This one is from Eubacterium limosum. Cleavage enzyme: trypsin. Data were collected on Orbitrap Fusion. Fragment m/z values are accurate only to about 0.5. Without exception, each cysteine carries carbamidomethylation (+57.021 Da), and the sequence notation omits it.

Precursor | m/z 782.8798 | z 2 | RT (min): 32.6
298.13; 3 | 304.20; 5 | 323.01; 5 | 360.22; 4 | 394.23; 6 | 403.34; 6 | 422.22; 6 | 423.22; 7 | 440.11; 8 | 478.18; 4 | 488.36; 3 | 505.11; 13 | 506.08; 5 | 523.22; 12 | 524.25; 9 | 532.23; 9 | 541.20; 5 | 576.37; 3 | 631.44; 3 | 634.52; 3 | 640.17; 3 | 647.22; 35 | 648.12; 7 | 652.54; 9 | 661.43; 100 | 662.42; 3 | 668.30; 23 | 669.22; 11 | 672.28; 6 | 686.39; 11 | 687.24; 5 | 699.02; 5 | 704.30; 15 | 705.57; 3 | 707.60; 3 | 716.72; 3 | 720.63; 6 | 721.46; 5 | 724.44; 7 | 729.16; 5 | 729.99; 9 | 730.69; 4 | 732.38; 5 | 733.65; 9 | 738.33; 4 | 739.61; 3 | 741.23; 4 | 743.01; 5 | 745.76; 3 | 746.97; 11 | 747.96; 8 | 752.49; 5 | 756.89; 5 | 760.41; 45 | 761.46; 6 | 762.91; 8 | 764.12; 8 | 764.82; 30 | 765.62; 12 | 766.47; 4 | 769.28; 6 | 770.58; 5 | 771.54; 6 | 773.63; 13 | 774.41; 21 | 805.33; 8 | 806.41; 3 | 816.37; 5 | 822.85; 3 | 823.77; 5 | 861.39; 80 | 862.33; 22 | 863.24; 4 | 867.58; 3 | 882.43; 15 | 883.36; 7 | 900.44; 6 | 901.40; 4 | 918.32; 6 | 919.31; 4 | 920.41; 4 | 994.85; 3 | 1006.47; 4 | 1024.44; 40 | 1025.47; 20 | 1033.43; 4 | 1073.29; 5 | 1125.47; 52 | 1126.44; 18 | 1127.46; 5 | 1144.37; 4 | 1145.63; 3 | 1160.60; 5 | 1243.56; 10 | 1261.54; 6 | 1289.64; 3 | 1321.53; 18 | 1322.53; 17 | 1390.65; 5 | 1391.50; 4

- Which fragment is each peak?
  661.43 y(11)²⁺
861.39 y(7)
1125.47 y(9)
760.41 y(6)
1024.44 y(8)
647.22 y(5)
862.33 y(7)+i
1025.47 y(8)+i
1126.44 y(9)+i
1321.53 y(11)
1322.53 y(11)+i
704.30 b(6)
773.63 precursor-H2O²⁺
523.22 b(5)-H2O
686.39 b(6)-H2O
1243.56 b(11)-H2O
532.23 y(4)
440.11 b(4)
805.33 b(7)
648.12 y(5)+i
423.22 b(4)-NH3
918.32 b(8)
761.46 y(6)+i
900.44 b(8)-H2O
1261.54 b(11)
1390.65 b(12)
323.01 b(3)-H2O
304.20 y(2)
541.20 b(5)
1006.47 y(8)-H2O
1391.50 b(12)+i
919.31 b(8)+i
1144.37 b(10)-H2O
1033.43 b(9)
806.41 b(7)+i

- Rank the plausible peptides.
  ENPVTYTLDEVER
Estimated confidence: 0.99

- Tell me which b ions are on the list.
  b4, b5, b6, b7, b8, b9, b11 and b12.

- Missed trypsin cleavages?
  There are none.

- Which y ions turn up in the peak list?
  y2, y4, y5, y6, y7, y8, y9 and y11.

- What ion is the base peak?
  The signal at m/z 661.43 corresponds to y(11)²⁺, namely the last 11 residues (PVTYTLDEVER), charge 2+.